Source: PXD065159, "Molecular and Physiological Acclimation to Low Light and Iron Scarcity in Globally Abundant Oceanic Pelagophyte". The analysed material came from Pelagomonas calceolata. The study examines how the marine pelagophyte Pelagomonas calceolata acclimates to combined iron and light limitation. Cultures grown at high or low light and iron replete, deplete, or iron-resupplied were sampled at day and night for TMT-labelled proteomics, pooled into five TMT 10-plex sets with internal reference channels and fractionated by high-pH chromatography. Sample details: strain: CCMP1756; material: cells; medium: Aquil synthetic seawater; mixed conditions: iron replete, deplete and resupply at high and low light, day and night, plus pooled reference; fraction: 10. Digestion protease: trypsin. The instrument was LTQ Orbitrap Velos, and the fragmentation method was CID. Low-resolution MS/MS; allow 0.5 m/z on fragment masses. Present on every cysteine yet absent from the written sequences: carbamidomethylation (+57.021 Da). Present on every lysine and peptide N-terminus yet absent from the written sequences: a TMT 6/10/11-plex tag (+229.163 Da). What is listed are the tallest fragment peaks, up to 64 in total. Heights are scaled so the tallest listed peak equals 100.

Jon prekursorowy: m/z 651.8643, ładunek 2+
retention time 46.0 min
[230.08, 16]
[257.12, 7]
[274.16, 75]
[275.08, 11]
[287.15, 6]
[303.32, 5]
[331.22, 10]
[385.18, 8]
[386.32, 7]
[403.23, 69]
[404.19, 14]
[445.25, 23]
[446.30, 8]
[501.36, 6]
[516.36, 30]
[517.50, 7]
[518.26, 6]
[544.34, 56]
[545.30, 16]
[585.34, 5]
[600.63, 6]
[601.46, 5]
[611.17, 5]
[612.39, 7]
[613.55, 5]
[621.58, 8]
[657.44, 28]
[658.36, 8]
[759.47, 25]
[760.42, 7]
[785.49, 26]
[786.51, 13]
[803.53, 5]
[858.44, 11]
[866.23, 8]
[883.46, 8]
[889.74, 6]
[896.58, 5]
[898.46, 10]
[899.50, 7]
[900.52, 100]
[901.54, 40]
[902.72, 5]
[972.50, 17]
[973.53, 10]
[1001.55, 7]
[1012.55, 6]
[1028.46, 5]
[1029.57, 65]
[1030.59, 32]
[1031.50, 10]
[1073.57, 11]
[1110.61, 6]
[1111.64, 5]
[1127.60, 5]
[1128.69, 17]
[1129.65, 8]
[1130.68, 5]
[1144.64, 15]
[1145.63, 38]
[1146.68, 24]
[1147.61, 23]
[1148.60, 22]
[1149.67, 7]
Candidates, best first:
1. TNVIQDEVR	99%
Theoretical neutral mass: 1301.7142 Da; Precursor error: -0.1 ppm; Bond coverage: 8 of 8; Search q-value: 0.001; Observed mass: 1301.714 Da; Order not fixed by the main ion series: none
Ions assigned: [(274.16, "y2+"), (403.23, "y3+"), (759.47, "y6+"), (858.44, "y7+"), (972.50, "y8+"), (331.22, "b1+"), (445.25, "b2+"), (544.34, "b3+"), (657.44, "b4+"), (785.49, "b5+"), (900.52, "b6+"), (1029.57, "b7+"), (1128.69, "b8+"), (257.12, "y2-NH3+"), (385.18, "y3-H2O+"), (883.46, "b6-NH3+"), (1012.55, "b7-NH3+"), (1110.61, "b8-H2O+"), (303.32, "a1+"), (516.36, "a3+"), (1001.55, "a7+"), (404.19, "y3+ iso1"), (446.30, "b2+ iso1"), (545.30, "b3+ iso1"), (658.36, "b4+ iso1"), (760.42, "y6+ iso1"), (786.51, "b5+ iso1"), (901.54, "b6+ iso1"), (973.53, "y8+ iso1"), (1030.59, "b7+ iso1"), (1129.65, "b8+ iso1")]